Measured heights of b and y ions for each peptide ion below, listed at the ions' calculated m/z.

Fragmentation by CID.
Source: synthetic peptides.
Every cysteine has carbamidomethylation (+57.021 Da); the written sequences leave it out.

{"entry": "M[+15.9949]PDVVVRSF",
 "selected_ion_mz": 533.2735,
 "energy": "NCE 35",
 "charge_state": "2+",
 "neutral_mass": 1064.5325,
 "mass_to_charge": [166.0863,245.0954,253.1183,304.1818,353.7159,360.1224,407.2180,409.2194,411.2294,450.7340,459.1908,459.7558,508.2878,558.2592,607.3562,657.3276,706.4246,813.4287,821.4516,900.4608,918.5043],
 "abundance": [4,21,12,2,1,11,23,70,2,21,55,25,80,22,100,12,39,10,52,4,15],
 "annotation": ["y1","b2","y2","y5^2","y6^2","b3","b7^2","y3","y7^2","b8^2","b4","y8^2","y4","b5","y5","b6","y6","b7","y7","b8","y8"]}

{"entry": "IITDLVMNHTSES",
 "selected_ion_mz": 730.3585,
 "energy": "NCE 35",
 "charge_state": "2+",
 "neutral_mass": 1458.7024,
 "mass_to_charge": [227.1754,235.0925,322.1245,328.2231,403.1609,423.1722,443.2500,509.2371,519.2761,556.3341,560.2311,569.7999,613.3159,617.2744,655.4025,674.2740,677.8372,786.4430,805.3145,900.4859,904.3829,1017.4670,1037.5448,1132.4939,1138.5925,1225.6245,1233.5416,1346.6256,1354.6671],
 "abundance": [7,4,3,5,1,8,19,1,2,36,16,23,13,18,79,42,58,24,100,11,59,12,29,12,27,41,50,1,2],
 "annotation": ["b2","y2","y3","b3","y7^2","y4","b4","y9^2","b9^2","b5","y5","b10^2","b11^2","y11^2","b6","y6","b12^2","b7","y7","b8","y8","y9","b9","y10","b10","b11","y11","y12","b12"]}

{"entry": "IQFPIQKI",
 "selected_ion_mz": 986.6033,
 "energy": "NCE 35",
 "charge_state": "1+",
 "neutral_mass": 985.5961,
 "mass_to_charge": [388.2554,389.2183,486.2711,501.3395,598.3923,599.3552,727.4138,745.4607,855.5087,873.5193],
 "abundance": [8,4,18,2,100,11,41,87,22,17],
 "annotation": ["y3","b3","b4","y4","y5","b5","b6","y6","b7","y7"]}

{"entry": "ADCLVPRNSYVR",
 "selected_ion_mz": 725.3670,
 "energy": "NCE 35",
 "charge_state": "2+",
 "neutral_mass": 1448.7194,
 "mass_to_charge": [274.1874,347.1020,397.7170,406.7078,437.2507,446.2434,460.1860,495.7776,507.2453,524.2827,552.3196,559.2545,632.3350,638.3112,638.3256,656.3073,689.8484,794.4268,812.4083,891.4796,926.4512,990.5479,1013.4833,1103.6320,1176.5466,1275.6150],
 "abundance": [1,2,1,1,1,2,2,1,1,1,1,1,100,2,2,1,1,1,1,1,1,1,1,1,1,4],
 "annotation": ["y2","b3","y6^2","b7^2","y3","y7^2","b4","y8^2","b9^2","y4","y9^2","b5","y10^2","b11^2","y5","b6","y11^2","y6","b7","y7","b8","y8","b9","y9","b10","b11"]}

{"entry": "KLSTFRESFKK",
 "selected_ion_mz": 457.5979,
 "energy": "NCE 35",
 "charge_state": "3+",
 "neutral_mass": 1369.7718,
 "mass_to_charge": [138.1075,147.1128,165.1128,242.1863,255.1577,275.2078,289.1708,329.2183,367.2214,397.7296,422.2762,431.7427,471.2638,475.2587,509.3082,521.7877,548.7929,565.3036,577.3344,612.8404,621.8457,638.3508,733.4355,794.4519,862.4781,941.5203,949.5101,1042.5680,1096.5786,1129.6000],
 "abundance": [1,5,1,2,1,1,1,1,1,1,1,1,1,1,1,2,4,50,1,47,100,1,1,1,1,1,1,1,4,1],
 "annotation": ["y2^2","y1","b3^2","b2","y4^2","y2","b5^2","b3","b6^2","y6^2","y3","b7^2","y7^2","b8^2","y4","y8^2","b9^2","y9^2","b5","b10^2","y10^2","y5","b6","y6","b7","y7","b8","y8","b9","y9"]}

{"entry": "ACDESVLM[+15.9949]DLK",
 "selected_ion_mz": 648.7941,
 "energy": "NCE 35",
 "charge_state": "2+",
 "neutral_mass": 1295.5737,
 "mass_to_charge": [232.0750,260.1969,318.1753,347.1020,375.2238,411.2255,475.7468,476.1446,522.2592,533.2603,563.1766,613.2756,635.3433,662.2450,734.4117,775.3291,821.4437,922.3645,950.4863,1037.3915,1065.5133,1150.4755],
 "abundance": [22,12,1,15,19,1,2,23,42,4,9,21,83,11,27,14,63,12,29,14,100,20],
 "annotation": ["b2","y2","y5^2","b3","y3","y7^2","y8^2","b4","y4","y9^2","b5","y10^2","y5","b6","y6","b7","y7","b8","y8","b9","y9","b10"]}

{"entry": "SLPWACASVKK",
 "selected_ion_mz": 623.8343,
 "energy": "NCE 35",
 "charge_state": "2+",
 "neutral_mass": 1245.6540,
 "mass_to_charge": [201.1234,275.2078,298.1761,374.2762,382.2102,461.3082,475.2498,484.2554,523.7762,532.3453,550.7815,555.2925,580.3182,692.3760,715.3232,763.4131,786.3604,873.3923,949.4924,972.4608,1046.5452,1100.5558],
 "abundance": [1,1,1,1,1,1,1,1,100,1,1,1,1,2,1,4,1,1,2,1,7,1],
 "annotation": ["b2","y2","b3","y3","y7^2","y4","y8^2","b4","y9^2","y5","b10^2","b5","y10^2","y6","b6","y7","b7","b8","y8","b9","y9","b10"]}

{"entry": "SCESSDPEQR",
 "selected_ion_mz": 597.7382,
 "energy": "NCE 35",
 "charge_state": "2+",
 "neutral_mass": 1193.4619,
 "mass_to_charge": [175.1190,248.0699,303.1775,377.1125,409.6856,432.2201,464.1446,474.2069,529.2729,551.1766,554.2222,644.2998,666.2036,731.3318,763.2563,818.3639,892.2989,947.4065,1020.3575],
 "abundance": [3,27,10,28,1,6,16,3,100,12,9,36,45,26,3,55,8,54,13],
 "annotation": ["y1","b2","y2","b3","y7^2","y3","b4","y8^2","y4","b5","y9^2","y5","b6","y6","b7","y7","b8","y8","b9"]}

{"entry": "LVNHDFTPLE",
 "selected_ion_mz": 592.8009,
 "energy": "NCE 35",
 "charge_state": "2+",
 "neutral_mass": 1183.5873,
 "mass_to_charge": [213.1598,261.1445,290.1479,327.2027,358.1973,414.2060,459.2449,462.7323,464.2616,486.7247,519.2744,536.2589,579.2885,606.3134,721.3403,726.3569,827.4046,858.3992,924.4574,972.4421,1037.5415,1071.5105],
 "abundance": [1,4,1,1,67,1,11,16,1,1,53,1,1,1,1,12,100,1,2,3,26,1],
 "annotation": ["b2","y2","b5^2","b3","y3","b7^2","y4","b8^2","b4","y8^2","b9^2","y9^2","b5","y5","y6","b6","b7","y7","b8","y8","b9","y9"]}

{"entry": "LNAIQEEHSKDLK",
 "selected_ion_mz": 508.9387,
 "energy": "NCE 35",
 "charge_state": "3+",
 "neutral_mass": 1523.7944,
 "mass_to_charge": [147.1128,188.1155,228.1343,260.1969,295.6790,299.1714,364.2085,375.2238,412.2554,428.7298,468.2327,493.2511,511.7487,540.3140,557.2804,575.7962,590.3508,613.8224,633.3097,649.3409,669.3566,689.8517,706.3624,727.4097,798.3992,856.4523,935.4581,985.4949,1022.4902,1113.5535,1226.6376,1265.6121],
 "abundance": [1,1,20,36,1,11,1,1,3,5,1,7,1,2,35,1,1,30,63,100,1,4,57,1,1,1,1,1,1,1,1,1],
 "annotation": ["y1","y3^2","b2","y2","y5^2","b3","y6^2","y3","b4","y7^2","b8^2","y8^2","b9^2","b5","y9^2","b10^2","y5","y10^2","b11^2","y11^2","b6","b12^2","y12^2","y6","b7","y7","b8","y8","b9","y9","y10","b11"]}

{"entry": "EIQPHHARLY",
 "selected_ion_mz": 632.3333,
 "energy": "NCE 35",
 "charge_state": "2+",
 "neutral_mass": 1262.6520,
 "mass_to_charge": [182.0812,243.1339,295.1652,303.1557,330.1848,371.1925,398.7143,407.2037,447.2407,451.2664,468.2453,485.2543,511.2700,522.3035,541.7963,567.8120,605.3042],
 "abundance": [1,4,2,1,3,18,25,1,86,43,9,35,16,73,100,47,24],
 "annotation": ["y1","b2","y2","b5^2","y5^2","b3","y6^2","b7^2","y7^2","y3","b4","b8^2","y8^2","y4","b9^2","y9^2","b5"]}

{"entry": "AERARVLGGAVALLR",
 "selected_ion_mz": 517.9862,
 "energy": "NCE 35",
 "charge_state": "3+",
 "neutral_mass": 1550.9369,
 "mass_to_charge": [175.1190,201.0870,201.1472,286.2000,288.2030,292.6668,321.7185,342.2010,350.2292,357.1881,378.7400,398.7430,401.2871,427.2538,428.2252,435.2820,455.7645,472.3242,491.2831,540.8173,562.8668,571.3926,576.3358,584.3263,598.3853,632.8779,642.4297,676.4359,683.3947,689.4199,699.4512,756.4727,796.4788,853.5002,869.5567,910.5217,968.6251,981.5588,1080.6272,1124.7262,1151.6643,1264.7484],
 "abundance": [19,2,2,2,4,17,1,4,1,5,1,4,14,6,4,1,4,49,9,15,17,24,55,2,37,100,9,5,1,50,21,37,1,1,8,1,5,1,1,1,1,1],
 "annotation": ["y1","b2","y3^2","y5^2","y2","b5^2","y6^2","b6^2","y7^2","b3","y8^2","b7^2","y3","b8^2","b4","y9^2","b9^2","y4","b10^2","b11^2","y11^2","y5","b12^2","b5","y12^2","b13^2","y6","y13^2","b6","b14^2","y7","y8","b7","b8","y9","b9","y10","b10","b11","y11","b12","b13"]}

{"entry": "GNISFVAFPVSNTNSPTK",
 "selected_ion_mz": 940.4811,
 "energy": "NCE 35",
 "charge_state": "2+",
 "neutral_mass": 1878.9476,
 "mass_to_charge": [285.1557,345.2133,372.1878,432.2453,474.2433,519.2562,546.2882,618.3246,647.3359,681.3566,689.3617,754.8908,761.3788,798.4069,836.4301,848.4108,854.9489,933.4828,947.4792,1032.5513,1044.5320,1119.5834,1191.6005,1233.6262,1262.6376,1334.6740,1361.7059,1448.7168,1508.7744,1535.7489,1595.8064,1733.8494],
 "abundance": [1,2,1,2,1,1,1,7,1,1,10,1,3,1,34,9,1,1,1,4,100,1,39,1,27,1,10,1,2,2,1,1],
 "annotation": ["b3","y3","b4","y4","y9^2","b5","y5","b6","y6","y13^2","b7","y14^2","y7","y15^2","b8","y8","y16^2","b9","y9","b10","y10","b11","y11","b12","y12","b13","y13","b14","y14","b15","y15","b17"]}

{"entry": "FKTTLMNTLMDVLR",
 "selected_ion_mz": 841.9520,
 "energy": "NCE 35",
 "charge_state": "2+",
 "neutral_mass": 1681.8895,
 "mass_to_charge": [276.1707,288.2030,377.2183,387.2714,424.2390,469.2442,478.2660,481.2604,502.2984,591.3065,591.3501,603.3227,633.3389,698.3542,704.3704,722.3906,746.4229,768.4178,847.4706,937.4811,961.5135,1050.5652,1092.5540,1181.6057,1205.6381,1296.6327,1306.6858,1395.7010,1407.7334,1508.7852,1535.8284],
 "abundance": [17,4,8,24,3,5,3,2,24,18,18,4,24,19,9,32,47,34,5,10,67,12,100,18,26,18,34,6,77,11,2],
 "annotation": ["b2","y2","b3","y3","y7^2","b8^2","b4","y8^2","y4","b10^2","b5","y10^2","y5","b12^2","y12^2","b6","y6","y13^2","y7","b8","y8","b9","y9","b10","y10","b11","y11","b12","y12","b13","y13"]}